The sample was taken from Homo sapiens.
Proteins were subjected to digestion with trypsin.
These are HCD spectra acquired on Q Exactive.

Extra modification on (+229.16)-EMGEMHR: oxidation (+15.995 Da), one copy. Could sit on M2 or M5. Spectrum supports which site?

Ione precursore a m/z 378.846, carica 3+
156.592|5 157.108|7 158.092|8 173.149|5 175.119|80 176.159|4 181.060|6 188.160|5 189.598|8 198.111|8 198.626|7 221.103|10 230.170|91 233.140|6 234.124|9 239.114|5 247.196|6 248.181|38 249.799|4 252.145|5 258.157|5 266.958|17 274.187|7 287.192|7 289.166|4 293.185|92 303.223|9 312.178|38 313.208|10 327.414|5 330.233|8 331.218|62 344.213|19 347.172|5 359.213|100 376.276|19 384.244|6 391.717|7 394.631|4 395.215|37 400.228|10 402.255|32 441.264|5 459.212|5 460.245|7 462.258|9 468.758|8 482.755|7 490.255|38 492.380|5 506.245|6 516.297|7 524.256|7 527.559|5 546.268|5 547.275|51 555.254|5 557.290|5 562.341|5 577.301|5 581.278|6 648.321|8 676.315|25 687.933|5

(+229.16)-EMGEM(+15.99)HR, with M5 as the site. b2 at 490.255, b3 at 547.275 and b4 at 676.315 can be matched with the modification on M5, but not with it on M2.

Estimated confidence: 99%
Assignments:
156.592: y2++
157.108: y1-H2O
158.092: y1-NH3
175.119: y1
230.170: tag ion
312.178: y2
331.218: a1
359.213: b1
395.215: y3-CH4SO
459.212: y3
462.258: a2
490.255: b2
524.256: y4-CH4SO
547.275: b3
581.278: y5-CH4SO
648.321: a4
676.315: b4